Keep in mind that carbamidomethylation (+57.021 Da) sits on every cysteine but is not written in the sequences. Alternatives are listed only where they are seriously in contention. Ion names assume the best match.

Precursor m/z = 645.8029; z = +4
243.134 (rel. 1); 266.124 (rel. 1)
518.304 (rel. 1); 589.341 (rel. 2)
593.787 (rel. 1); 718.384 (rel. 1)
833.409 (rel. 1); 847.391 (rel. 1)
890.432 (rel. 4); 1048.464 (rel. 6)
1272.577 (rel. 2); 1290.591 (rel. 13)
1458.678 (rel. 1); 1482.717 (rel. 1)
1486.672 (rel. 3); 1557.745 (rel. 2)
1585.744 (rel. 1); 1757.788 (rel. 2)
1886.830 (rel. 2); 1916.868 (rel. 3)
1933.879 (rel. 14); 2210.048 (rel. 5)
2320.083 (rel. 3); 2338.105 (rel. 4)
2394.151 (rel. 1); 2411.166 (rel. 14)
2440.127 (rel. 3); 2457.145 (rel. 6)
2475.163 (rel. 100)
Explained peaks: nothing assigned
Rank 1: unassigned
Measured neutral mass: 2579.182 Da

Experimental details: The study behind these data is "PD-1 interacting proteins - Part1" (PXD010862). The sample originates from Mus musculus. The sample: material: CD4+ effector T cells; extract: Strep-Tactin affinity purification of PD-1 complexes. Proteolysis was carried out with trypsin. Instrument of acquisition: Orbitrap Fusion Lumos. Processing: isotope clusters collapsed and converted to charge 1; other peaks left as measured.